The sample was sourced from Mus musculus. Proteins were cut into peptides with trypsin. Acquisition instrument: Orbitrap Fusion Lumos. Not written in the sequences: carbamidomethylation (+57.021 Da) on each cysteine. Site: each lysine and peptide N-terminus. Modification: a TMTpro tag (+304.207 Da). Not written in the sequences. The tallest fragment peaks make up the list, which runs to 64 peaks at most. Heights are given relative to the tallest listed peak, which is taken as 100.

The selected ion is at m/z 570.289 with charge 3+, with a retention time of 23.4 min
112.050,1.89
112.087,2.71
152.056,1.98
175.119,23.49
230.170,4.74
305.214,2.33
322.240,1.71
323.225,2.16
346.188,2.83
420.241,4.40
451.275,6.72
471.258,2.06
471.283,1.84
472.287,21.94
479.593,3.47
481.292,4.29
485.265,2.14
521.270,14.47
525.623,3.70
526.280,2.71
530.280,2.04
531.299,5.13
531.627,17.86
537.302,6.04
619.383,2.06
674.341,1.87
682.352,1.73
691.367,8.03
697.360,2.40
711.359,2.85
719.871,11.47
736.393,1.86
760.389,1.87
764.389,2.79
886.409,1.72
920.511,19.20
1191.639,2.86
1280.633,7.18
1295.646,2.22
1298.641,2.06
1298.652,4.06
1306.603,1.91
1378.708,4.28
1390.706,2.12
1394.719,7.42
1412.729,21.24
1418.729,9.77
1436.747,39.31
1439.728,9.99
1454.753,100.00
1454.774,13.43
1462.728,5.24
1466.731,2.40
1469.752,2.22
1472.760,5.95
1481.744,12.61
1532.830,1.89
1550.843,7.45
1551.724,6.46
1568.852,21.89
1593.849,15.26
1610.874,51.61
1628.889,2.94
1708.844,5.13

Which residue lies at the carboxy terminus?
It is arginine (R).

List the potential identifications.
DRDS[Phospho]EKDR
Match confidence: near certain

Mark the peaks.
175.119 → y1 +R
420.241 → b1 +D
691.367 → b3 +RD
346.188 → b3^2
920.511 → y5-H3PO4
1191.639 → y7-H3PO4
674.341 → b3-NH3
760.389 → b4-H3PO4
1436.747 → b7-H3PO4
1708.844 → precursor
112.087 → Imm-R-NH3
305.214 → tag ion

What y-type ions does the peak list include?
y1.

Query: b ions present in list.
b1 and b3.

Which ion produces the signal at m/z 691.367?
At m/z 691.367 the ion is b3, which denotes the first 3 residues (DRD), charge 1+.

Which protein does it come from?
Pre-mRNA-processing factor 40 homolog A (Prpf40a, Q9R1C7), residues 896 to 903.